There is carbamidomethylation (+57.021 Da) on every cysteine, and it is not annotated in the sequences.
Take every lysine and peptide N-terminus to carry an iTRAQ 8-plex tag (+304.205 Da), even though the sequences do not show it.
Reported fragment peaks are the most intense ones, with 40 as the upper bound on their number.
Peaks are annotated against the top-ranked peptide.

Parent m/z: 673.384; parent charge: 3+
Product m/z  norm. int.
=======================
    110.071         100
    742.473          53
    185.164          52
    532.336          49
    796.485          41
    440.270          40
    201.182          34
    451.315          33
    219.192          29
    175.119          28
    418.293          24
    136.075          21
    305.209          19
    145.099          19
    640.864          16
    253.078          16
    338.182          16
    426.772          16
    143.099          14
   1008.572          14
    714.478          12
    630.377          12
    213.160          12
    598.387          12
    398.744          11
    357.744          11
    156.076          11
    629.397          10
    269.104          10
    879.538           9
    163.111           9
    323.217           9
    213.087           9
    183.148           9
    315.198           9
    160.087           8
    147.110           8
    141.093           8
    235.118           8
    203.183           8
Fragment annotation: {"imm H": 110.071, "internal PD": 213.087, "internal HM": 269.104, "cleaved tag": 305.209, "y4^2": 398.744, "b1": 418.293, "b5^2": 440.270, "y1": 451.315, "b2": 532.336, "y2": 598.387, "b3": 629.397, "a4": 714.478, "b4": 742.473, "y4": 796.485, "b5": 879.538, "y6": 1008.572}
Candidate peptides:
#1 INPIHMPDPTFK (0.99)
Calculated mass: 2017.1280 Da | Explained intensity: 54% | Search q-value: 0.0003 | Protein: Transmembrane protein 214 (C7M84_001465, A0A423TTV6) | Position in protein: 131-142 | Protein's organism: Penaeus vannamei | Precursor neutral mass: 2017.130 Da | Stretches of unproven order: P7-D8, P9-T10

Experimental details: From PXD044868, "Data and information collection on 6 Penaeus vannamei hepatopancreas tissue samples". This one is from Penaeus vannamei. The sample: material: hepatopancreas; treatment: white spot syndrome virus infection; time: 12 h post infection. Proteins were cut into peptides with trypsin. Mass spectrometer: Q Exactive HF.